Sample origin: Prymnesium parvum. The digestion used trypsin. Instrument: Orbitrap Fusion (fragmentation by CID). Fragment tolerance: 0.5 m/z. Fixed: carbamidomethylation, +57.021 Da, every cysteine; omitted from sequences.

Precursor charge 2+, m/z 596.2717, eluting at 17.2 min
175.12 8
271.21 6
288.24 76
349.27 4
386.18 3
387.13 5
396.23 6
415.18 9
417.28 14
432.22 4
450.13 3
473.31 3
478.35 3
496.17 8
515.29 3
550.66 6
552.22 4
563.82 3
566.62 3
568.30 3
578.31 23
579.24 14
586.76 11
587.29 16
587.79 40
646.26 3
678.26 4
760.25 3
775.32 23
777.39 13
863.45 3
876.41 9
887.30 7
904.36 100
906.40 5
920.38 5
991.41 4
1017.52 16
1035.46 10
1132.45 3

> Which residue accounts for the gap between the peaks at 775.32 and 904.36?
The gap equals 129.04 and corresponds to glutamate (E), which has a residue mass of 129.04.

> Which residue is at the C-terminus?
Arginine (R)

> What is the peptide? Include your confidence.
#1 REECAEELR, high

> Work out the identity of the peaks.
y1 175.12; y2 288.24; y3 417.28; y6 777.39; y7 906.40; y8 1035.46; b3 415.18; b5 646.26; b6 775.32; b7 904.36; b8 1017.52; y2-17 271.21; y6-17 760.25; b7-17 887.30; a3 387.13; a7 876.41; precursor-18(2+) 587.29

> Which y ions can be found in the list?
y1, y2, y3, y6, y7 and y8.

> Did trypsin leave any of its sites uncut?
Cleavage was missed after R1, for a total of 1.